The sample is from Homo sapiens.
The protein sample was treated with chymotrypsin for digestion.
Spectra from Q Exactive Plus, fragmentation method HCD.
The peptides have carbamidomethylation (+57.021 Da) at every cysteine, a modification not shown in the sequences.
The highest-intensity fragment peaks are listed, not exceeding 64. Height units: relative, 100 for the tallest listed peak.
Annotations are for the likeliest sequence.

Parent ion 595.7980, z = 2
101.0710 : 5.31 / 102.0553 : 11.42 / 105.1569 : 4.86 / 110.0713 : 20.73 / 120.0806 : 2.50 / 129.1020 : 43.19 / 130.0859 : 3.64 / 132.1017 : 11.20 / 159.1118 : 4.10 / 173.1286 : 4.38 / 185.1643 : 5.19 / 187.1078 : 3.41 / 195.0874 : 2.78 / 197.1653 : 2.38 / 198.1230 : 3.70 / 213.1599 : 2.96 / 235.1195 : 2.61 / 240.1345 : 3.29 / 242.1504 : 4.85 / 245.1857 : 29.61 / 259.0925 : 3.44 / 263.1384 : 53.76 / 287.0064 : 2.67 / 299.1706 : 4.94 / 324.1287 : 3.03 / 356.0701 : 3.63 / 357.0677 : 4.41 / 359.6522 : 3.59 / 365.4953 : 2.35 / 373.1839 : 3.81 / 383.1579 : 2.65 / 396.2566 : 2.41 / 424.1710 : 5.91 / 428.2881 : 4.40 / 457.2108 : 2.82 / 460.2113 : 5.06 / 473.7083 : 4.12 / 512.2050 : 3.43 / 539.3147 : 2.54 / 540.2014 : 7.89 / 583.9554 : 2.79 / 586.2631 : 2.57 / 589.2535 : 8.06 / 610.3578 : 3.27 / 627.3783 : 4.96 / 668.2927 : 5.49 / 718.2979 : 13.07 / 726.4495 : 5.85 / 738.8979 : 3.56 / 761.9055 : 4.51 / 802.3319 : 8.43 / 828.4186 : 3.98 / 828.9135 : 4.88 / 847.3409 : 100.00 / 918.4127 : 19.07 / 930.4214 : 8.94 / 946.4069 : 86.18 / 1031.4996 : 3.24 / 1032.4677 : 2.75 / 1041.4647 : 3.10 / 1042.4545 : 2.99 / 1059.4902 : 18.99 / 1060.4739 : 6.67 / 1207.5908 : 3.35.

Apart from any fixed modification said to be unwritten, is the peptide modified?
No, none.

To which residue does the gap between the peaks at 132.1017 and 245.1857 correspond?
Taking the difference yields 113.0840, in agreement with leucine or isoleucine (L/I), residue mass 113.0841.

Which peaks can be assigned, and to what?
* 132.1017 = y1 +L
* 245.1857 = y2 +L
* 373.1839 = b3 +RSE
* 460.2113 = b4 +S
* 589.2535 = b5 +E
* 718.2979 = b6 +E
* 359.6522 = b6²⁺
* 847.3409 = b7 +E
* 424.1710 = b7²⁺
* 946.4069 = b8 +V
* 473.7083 = b8²⁺
* 1059.4902 = b9 +L
* 1042.4545 = b9-NH3
* 918.4127 = a8
* 1031.4996 = a9
* 185.1643 = int VL-CO
* 213.1599 = int VL
* 259.0925 = int EE
* 102.0553 = imm E

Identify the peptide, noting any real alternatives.
RSESEEEVLL, 0.99